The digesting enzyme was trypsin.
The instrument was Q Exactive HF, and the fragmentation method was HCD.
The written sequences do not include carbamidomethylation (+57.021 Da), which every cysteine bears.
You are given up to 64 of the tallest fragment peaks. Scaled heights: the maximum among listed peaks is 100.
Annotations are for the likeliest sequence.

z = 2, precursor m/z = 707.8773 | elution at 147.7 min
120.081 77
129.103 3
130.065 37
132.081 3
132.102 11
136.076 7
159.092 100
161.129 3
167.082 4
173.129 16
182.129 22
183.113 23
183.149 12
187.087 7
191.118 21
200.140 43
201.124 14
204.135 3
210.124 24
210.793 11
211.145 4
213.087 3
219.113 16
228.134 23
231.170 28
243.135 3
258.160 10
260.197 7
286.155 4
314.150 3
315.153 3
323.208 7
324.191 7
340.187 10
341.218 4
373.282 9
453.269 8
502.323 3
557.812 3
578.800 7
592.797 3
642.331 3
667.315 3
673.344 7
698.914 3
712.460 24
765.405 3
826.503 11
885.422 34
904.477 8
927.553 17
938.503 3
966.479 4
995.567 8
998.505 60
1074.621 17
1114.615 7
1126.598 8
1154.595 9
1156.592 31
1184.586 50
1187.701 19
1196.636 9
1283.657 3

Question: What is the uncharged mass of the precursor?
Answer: Using (m/z − 1.00728) × 2, the mass is 1413.740 Da.

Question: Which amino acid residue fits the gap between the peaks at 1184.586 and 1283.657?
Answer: The match is valine (V): gap 99.071, residue mass 99.068.

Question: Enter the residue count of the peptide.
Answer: 12 residues in total.

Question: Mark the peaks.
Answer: 132.102 -> y1 +L, 231.170 -> y2 +V, 995.567 -> y8, 1196.636 -> y10 +NS, 219.113 -> b2 +FA, 673.344 -> b6, 885.422 -> b8 +PD, 998.505 -> b9 +L, 1184.586 -> b10 +W, 592.797 -> b10²⁺, 1283.657 -> b11 +V, 642.331 -> b11²⁺, 191.118 -> a2, 1156.592 -> a10, 213.087 -> PD internal, 258.160 -> WV-CO internal, 286.155 -> WV internal, 765.405 -> PRPDLW internal, 120.081 -> immonium F, 159.092 -> immonium W

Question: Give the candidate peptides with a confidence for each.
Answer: FANSPRPDLWVL
Confidence: high, 99%

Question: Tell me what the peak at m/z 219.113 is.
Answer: It is b2 at m/z 219.113: the first 2 residues (FA), charge 1+.

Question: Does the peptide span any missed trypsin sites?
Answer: It has none.

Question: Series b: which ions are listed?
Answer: b2, b6, b8, b9, b10 and b11.

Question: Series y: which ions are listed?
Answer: y1, y2, y8 and y10.